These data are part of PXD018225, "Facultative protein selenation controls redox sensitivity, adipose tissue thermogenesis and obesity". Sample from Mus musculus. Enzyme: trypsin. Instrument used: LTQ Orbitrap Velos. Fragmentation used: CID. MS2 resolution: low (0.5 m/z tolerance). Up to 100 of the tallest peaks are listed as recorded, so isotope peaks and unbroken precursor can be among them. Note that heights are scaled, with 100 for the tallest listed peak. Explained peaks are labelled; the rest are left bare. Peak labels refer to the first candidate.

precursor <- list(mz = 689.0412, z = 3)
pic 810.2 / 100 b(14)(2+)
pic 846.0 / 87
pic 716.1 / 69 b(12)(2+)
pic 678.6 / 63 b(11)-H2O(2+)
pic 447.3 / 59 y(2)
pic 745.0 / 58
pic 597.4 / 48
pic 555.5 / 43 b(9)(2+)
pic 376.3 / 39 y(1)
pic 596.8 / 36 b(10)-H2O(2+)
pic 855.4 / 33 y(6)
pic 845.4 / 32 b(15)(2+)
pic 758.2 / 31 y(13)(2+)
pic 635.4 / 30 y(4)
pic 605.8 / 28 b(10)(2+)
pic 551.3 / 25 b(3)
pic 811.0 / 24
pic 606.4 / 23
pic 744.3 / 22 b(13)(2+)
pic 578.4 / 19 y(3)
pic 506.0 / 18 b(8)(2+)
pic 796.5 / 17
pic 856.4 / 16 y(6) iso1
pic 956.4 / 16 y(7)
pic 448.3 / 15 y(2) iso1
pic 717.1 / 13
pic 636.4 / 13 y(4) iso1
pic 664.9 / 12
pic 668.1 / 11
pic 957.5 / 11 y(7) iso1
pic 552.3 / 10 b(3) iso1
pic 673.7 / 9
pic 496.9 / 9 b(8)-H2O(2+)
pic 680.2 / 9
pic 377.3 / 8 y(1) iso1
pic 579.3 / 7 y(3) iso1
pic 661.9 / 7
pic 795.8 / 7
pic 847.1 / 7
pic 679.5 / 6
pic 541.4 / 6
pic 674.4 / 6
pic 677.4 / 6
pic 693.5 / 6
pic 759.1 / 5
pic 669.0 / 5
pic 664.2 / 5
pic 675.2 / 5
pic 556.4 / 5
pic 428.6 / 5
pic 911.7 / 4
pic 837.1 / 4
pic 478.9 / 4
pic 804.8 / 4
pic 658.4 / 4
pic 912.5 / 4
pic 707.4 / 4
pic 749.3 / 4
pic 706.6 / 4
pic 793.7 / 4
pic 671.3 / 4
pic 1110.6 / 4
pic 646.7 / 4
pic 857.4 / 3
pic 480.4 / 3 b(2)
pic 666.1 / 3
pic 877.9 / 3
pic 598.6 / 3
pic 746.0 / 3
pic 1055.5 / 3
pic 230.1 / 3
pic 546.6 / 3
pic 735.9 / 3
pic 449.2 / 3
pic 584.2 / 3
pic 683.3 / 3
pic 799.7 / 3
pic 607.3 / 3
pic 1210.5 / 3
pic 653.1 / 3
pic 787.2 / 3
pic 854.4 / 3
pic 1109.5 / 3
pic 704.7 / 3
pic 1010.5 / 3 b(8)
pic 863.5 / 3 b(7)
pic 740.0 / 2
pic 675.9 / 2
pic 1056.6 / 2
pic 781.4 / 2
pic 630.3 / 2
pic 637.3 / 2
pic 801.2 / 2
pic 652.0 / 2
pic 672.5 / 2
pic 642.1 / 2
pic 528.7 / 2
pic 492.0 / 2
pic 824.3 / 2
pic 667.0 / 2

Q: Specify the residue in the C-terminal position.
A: That is lysine (K).

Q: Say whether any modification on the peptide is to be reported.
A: Yes. What should be reported: a TMT 6/10/11-plex tag on the N-terminus, oxidation on M8 and a TMT 6/10/11-plex tag on K16.

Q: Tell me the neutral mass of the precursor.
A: 2064.102 Da, the result of (m/z minus 1.00728) times 3.

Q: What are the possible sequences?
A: (tmt)-HLAPGGTM(ox)VTYGGMAK(tmt) [very strong, 99%]

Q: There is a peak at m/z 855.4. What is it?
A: The identity of the m/z 855.4 peak is y(6): the last 6 residues (YGGMAK), charge 1+.

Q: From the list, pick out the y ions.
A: y1, y2, y3, y4, y6, y7 and y13.